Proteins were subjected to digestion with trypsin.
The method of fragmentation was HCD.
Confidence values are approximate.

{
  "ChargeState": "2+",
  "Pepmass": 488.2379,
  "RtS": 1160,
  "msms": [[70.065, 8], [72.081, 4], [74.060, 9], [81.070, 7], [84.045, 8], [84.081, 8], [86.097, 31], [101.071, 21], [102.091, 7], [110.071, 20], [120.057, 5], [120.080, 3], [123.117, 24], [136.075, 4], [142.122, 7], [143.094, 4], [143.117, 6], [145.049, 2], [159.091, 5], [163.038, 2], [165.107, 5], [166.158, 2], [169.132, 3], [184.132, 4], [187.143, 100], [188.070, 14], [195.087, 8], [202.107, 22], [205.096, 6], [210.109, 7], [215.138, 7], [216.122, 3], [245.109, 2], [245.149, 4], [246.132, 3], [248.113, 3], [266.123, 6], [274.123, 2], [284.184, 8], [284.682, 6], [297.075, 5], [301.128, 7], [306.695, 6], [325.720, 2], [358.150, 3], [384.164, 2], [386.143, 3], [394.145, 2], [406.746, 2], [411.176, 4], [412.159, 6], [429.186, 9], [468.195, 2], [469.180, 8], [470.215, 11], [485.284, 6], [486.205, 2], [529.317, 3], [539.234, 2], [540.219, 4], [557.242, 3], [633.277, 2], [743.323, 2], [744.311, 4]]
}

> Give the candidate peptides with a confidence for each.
{"TIQYHGAW": "strong, 95%"}

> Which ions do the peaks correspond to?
[(205.096, "y1"), (470.215, "y4"), (633.277, "y5"), (215.138, "b2"), (744.311, "y6-NH3"), (74.060, "a1"), (187.143, "a2"), (266.123, "HGA internal"), (358.150, "YHG internal"), (429.186, "QYH internal"), (84.045, "immonium Q-NH3"), (86.097, "immonium L/I"), (101.071, "immonium Q"), (110.071, "immonium H"), (136.075, "immonium Y"), (159.091, "immonium W")]

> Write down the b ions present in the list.
b2.

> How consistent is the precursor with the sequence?
The calculated value is m/z 488.2378, and the resulting error is +0.2 ppm.

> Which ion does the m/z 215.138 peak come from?
The signal at m/z 215.138 is annotated b2: the first 2 residues (TI), charge 1+.